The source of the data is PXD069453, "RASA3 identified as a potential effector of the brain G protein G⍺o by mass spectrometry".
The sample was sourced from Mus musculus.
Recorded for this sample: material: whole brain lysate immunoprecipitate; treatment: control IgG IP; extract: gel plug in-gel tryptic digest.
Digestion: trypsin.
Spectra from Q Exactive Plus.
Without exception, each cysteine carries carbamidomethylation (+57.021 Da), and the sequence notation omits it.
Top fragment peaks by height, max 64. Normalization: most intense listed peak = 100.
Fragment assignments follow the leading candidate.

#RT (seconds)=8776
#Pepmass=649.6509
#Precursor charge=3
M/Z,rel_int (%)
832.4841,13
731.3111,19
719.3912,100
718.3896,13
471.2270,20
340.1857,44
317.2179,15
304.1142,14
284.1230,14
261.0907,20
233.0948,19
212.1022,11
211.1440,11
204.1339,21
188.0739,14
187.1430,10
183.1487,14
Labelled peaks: [(719.3912, "y7"), (340.1857, "int(EPL)"), (204.1339, "y2"), (261.0907, "b2"), (471.2270, "b4"), (233.0948, "a2"), (731.3111, "b6"), (317.2179, "y3"), (183.1487, "int(PL-CO)"), (284.1230, "int(PAD)"), (304.1142, "int(TSD)"), (832.4841, "y8"), (211.1440, "int(PL)")]
Top candidate: MEPLEMPADTITSDVIGK (90%)
Mods: none | Elemental formula: C83H139N19O30S2 | Theoretical neutral mass: 1945.9377 Da | Error: -3.5 ppm | Backbone bonds with an ion: 7 of 17 | Measured neutral mass: 1945.931 Da | Order not shown by the fragments: M1-E2, P3-L4, E5-M6, P7-T10, T12-V15, G17-K18